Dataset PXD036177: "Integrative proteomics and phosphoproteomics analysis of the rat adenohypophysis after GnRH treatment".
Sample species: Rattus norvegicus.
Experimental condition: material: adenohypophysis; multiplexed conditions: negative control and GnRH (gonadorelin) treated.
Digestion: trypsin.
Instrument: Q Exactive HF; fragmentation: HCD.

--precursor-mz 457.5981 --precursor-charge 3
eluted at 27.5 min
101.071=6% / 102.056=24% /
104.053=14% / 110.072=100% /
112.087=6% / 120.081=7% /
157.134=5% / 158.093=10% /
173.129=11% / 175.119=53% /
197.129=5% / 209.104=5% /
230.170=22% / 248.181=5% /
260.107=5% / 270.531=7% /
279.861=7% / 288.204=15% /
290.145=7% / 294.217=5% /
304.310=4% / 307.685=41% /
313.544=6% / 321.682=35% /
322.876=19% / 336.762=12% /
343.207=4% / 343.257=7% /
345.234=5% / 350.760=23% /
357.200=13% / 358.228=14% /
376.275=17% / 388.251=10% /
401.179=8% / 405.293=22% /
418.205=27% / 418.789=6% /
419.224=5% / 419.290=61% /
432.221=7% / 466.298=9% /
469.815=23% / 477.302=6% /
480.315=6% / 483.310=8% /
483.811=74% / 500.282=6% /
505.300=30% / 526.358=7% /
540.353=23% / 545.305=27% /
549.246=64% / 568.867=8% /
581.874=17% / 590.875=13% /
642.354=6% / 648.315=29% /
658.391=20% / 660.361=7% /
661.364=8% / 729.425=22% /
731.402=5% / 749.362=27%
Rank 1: [+229.1629]-QFHAILQER
Match confidence: almost certain
Mods: a TMT 6/10/11-plex tag on the N-terminus | Elemental formula: C59[13C]4H100N17[15N]O16 | Monoisotopic mass: 1369.7669 Da | Error: +4.0 ppm | Explained intensity: 37% | Backbone bonds with an ion: 7 of 8 | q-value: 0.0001 | Source protein: RNA helicase (Dhx57, A0A0G2JZH9) | Organism: Rattus norvegicus
Marked peaks: immonium H = 110.072; y1 = 175.119; b3^2+ = 321.682; b2 = 505.300; y4 = 545.305; immonium E = 102.056; cleaved tag = 230.170; y6 = 729.425; y5 = 658.391; b1 = 358.228; b4^2+ = 357.200; y1-17 = 158.093; immonium F = 120.081; y3 = 432.221; immonium Q = 101.071; b3 = 642.354; a2 = 477.302; immonium R-17 = 112.087
Likely interfering peptide: [+229.1629]-K[+229.1629]LHELTVMQDR, 4+, precursor 457.77. Ions: y2 = 290.145; y3 = 418.205; y4 = 549.246; y5 = 648.315; y6 = 749.362